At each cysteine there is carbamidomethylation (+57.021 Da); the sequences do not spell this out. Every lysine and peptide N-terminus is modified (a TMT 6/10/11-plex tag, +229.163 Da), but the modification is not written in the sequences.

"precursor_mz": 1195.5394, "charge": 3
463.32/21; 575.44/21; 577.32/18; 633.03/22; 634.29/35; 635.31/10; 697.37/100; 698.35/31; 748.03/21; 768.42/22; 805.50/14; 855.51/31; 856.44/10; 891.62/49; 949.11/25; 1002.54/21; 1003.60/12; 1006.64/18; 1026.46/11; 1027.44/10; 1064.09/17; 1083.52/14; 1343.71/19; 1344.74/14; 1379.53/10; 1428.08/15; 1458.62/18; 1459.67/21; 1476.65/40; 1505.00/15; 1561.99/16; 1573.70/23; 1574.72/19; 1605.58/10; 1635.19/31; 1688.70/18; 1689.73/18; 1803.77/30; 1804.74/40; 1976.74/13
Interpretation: SPYGPPPTGLFDDDDGDDDDDFFSAPHSK
ID confidence: confident
Mods: only the fixed ones
Molecular formula: C153[13C]8H224N34[15N]2O57
Theoretical neutral mass: 3583.5945 Da
Matched intensity: 91%
Backbone bonds with an ion: 19 of 28
Measured neutral mass: 3583.596 Da
Residues whose order the peaks leave open: P2-Y3, P6-T8, L10-F11, G16-D17, P26-H27
Fragment assignments: y2 463.32, y4 697.37, y5 768.42, y6 855.51, y7 1002.54, y8 2+ 575.44, y12 2+ 805.50, y14 2+ 891.62, y15 2+ 949.11, y16 2+ 1006.64, y17 2+ 1064.09, y24 2+ 1428.08, y26 2+ 1505.00, y28 2+ 1635.19, b3 577.32, b4 634.29, b8 1026.46, b9 1083.52, b11 1343.71, b12 1458.62, b13 1573.70, b14 1688.70, b15 1803.77, b27 2+ 1561.99, b28 2+ 1605.58, y9 2+ or y15 3+ 633.03, y11 2+ or y18 3+ 748.03, y23 2+ or y10 1379.53, b4 13C 635.31, y4 13C 698.35, y6 13C 856.44, y7 13C 1003.60, b11 13C 1344.74, b13 13C 1574.72, b14 13C 1689.73, b15 13C 1804.74

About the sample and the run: The analysed material came from Homo sapiens. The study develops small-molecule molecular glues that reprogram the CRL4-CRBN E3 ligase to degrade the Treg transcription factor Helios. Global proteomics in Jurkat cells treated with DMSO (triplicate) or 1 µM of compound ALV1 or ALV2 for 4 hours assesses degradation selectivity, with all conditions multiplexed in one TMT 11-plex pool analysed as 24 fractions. Enzymatic digestion was performed using trypsin. Instrument: Orbitrap Fusion Lumos; fragmentation: CID. Low-resolution MS/MS; allow 0.5 m/z on fragment masses.